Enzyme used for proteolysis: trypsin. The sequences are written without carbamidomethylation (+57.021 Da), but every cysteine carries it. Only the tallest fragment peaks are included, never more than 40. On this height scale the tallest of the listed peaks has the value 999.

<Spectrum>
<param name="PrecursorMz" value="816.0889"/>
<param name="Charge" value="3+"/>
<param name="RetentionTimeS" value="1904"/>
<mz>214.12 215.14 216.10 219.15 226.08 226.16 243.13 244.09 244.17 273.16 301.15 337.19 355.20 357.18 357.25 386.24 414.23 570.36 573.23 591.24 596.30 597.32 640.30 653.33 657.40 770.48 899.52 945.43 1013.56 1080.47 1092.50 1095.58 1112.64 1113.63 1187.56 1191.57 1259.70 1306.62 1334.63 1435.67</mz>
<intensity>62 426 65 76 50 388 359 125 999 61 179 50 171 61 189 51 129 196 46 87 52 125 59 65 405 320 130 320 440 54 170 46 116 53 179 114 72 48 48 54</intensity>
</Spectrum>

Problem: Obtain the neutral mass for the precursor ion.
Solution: A neutral mass of 2445.245 Da follows from (m/z − 1.00728) × 3.

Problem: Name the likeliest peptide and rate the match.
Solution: LEPKEPGSGYEFVNEISGGVIPK [firm, 99%]

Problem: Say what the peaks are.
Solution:
244.17,y2
357.25,y3
570.36,y6
657.40,y7
770.48,y8
899.52,y9
1013.56,y10
1112.64,y11
1259.70,y12
243.13,b2
597.32,b5
1187.56,b11
1334.63,b12
226.16,y2-H2O
215.14,a2
214.12,int(VN)
216.10,int(NE-CO)
226.08,int(NE-H2O)
244.09,int(NE)
301.15,int(SGGV)
337.19,int(EPK-H2O)
355.20,int(EPK)
357.18,int(NEI)
591.24,int(PGSGYE)
596.30,int(PKEPGS)

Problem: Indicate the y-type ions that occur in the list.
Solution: y2, y3, y6, y7, y8, y9, y10, y11 and y12.